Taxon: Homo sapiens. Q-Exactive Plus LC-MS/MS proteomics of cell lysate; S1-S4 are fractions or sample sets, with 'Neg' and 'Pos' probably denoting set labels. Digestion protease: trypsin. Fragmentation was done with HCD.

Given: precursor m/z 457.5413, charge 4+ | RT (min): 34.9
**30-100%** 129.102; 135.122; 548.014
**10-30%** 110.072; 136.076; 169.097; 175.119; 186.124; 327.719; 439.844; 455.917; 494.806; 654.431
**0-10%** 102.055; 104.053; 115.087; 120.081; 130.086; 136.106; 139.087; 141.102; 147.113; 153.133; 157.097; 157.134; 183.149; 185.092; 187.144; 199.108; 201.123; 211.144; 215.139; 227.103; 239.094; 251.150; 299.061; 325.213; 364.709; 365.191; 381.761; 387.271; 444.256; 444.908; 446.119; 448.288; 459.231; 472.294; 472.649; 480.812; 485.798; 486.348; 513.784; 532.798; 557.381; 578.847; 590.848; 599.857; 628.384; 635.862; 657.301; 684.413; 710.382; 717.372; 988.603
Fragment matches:
102.055 → E immonium
110.072 → H immonium
169.097 → b2-NH3
175.119 → y1
186.124 → b2
327.719 → y6(2+)
387.271 → y3
472.649 → y12(3+)
548.014 → y14(3+)
557.381 → y5
578.847 → b10-NH3(2+)
654.431 → y6
Candidate: GKPELRKKVHPAVVIR
Match confidence: 90%
PTMs: none
Molecular formula: C83H147N27O19
Monoisotopic mass: 1826.1367 Da
Mass error: -0.3 ppm
Share of listed intensity explained: 34%
Protein: Large ribosomal subunit protein uL14 (RPL23, P62829)
Residues: 68-83
Taxon: Homo sapiens
Precursor neutral mass: 1826.136 Da
Residues whose order the peaks leave open: G1-K2, P3-E4, L5-H10, A12-V13, V14-I15